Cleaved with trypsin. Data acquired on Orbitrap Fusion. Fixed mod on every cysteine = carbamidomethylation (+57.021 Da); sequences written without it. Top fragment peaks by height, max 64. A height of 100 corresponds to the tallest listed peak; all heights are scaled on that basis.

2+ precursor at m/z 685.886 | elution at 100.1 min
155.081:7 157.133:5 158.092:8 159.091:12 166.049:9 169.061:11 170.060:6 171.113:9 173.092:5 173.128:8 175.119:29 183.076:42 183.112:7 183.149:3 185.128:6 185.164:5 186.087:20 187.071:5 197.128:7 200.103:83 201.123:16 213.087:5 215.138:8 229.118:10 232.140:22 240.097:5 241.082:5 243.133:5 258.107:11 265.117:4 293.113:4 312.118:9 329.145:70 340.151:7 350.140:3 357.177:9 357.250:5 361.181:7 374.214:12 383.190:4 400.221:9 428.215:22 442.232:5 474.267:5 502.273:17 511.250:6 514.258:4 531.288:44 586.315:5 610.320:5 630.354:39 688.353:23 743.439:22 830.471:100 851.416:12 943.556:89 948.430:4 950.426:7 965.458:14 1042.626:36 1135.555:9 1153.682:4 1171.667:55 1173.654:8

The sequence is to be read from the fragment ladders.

The 2+ precursor ion, m/z 685.886, has neutral mass 1369.757 Da.

y ladder from the C-terminus, baseline water + proton = 19.018:
y1 175.119: +156.101 = R
y2 232.140: +57.021 = G
y3 361.181: +129.041 = E
y4 474.267: +113.086 = L/I
y5 531.288: +57.021 = G
y6 630.354: +99.066 = V
y7 743.439: +113.085 = L/I
y8 830.471: +87.032 = S
y9 943.556: +113.085 = L/I
y10 1042.626: +99.070 = V
y11 1171.667: +129.041 = E
MH+ minus the last y ion: 199.10 = perhaps A + Q (order unknown)

b ions in order from the N-terminus, measured from a proton (1.007):
b2 200.103: +199.096 = perhaps A + Q (order unknown)
b3 329.145: +129.042 = E
b4 428.215: +99.070 = V

The steps fix [199.096 Da]EVLSLVGLEGR, where a mass stands for residues that they leave open. Leu and Ile weigh the same, so both are written L.

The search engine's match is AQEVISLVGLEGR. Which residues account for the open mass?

199.096 = AQ (calculated 199.096)
Calculated mass 1369.757 Da; observed 1369.757 Da.

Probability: 99%
Fragment ions: y(1)+ +R at 175.119, y(2)+ +G at 232.140, y(3)+ +E at 361.181, y(4)+ +L at 474.267, y(5)+ +G at 531.288, y(6)+ +V at 630.354, y(7)+ +L at 743.439, y(8)+ +S at 830.471, y(9)+ +I at 943.556, y(10)+ +V at 1042.626, y(11)+ +E at 1171.667, b(2)+ +AQ at 200.103, b(3)+ +E at 329.145, b(4)+ +V at 428.215, y(1)-NH3+ at 158.092, y(5)-NH3+ at 514.258, b(2)-NH3+ at 183.076, b(3)-NH3+ at 312.118, b(6)-H2O+ at 610.320, a(4)+ at 400.221, int. EG-H2O at 169.061, int. GL at 171.113, int. IS-CO at 173.128, int. IS-H2O at 183.112, int. EG at 187.071, int. IS at 201.123, int. LE-CO at 215.138, int. EV at 229.118, int. QE-H2O at 240.097, int. LE at 243.133, int. QE at 258.107, int. QEV at 357.177
Another precursor seems to contribute: GQYEGADSLGLNYWQAQR, charge 3, m/z 685.99; its peaks: b(2)+ at 186.087, y(3)+ at 374.214, y(4)+ at 502.273, y(5)+ at 688.353, y(6)+ at 851.416, y(7)+ at 965.458